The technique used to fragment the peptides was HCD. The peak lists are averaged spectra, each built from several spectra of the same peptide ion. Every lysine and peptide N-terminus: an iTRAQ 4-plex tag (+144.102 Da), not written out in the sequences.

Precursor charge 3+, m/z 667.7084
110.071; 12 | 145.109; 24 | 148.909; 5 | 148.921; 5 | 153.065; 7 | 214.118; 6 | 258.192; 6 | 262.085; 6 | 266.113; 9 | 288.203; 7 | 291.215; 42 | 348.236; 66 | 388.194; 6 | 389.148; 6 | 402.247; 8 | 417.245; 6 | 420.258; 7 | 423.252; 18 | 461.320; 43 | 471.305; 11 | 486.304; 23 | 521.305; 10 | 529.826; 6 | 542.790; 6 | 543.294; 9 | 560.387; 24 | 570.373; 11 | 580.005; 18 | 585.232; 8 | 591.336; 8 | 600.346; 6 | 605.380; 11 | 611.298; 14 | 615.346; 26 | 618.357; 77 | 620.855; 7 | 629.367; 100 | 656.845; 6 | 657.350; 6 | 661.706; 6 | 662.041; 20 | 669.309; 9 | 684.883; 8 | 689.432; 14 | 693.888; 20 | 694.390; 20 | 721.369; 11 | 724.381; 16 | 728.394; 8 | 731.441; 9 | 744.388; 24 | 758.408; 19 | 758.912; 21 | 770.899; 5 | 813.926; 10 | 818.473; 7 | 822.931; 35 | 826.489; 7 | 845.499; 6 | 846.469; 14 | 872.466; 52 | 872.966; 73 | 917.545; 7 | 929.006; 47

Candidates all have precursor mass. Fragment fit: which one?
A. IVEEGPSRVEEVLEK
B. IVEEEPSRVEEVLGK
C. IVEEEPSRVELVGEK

IVEEEPSRVEEVLGK (B).

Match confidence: 99%
Identified fragments:
629.37,y10++
872.97,y14++ 13C
348.24,y2
872.47,y14++
461.32,y3
291.22,y1
822.93,y13++
615.35,b4
145.11,whole tag
744.39,b5
560.39,y4
486.30,b3
758.91,y12++ 13C
694.39,y11++ 13C
693.89,y11++
758.41,y12++
689.43,y5
721.37,b11++
813.93,y13-H2O++
684.88,y11-H2O++
917.55,y7
818.47,y6
620.86,y10-NH3++
657.35,b10++ 13C
542.79,b8++
656.85,b10++
661.71,prec-H2O+++
258.19,b1
770.90,b12++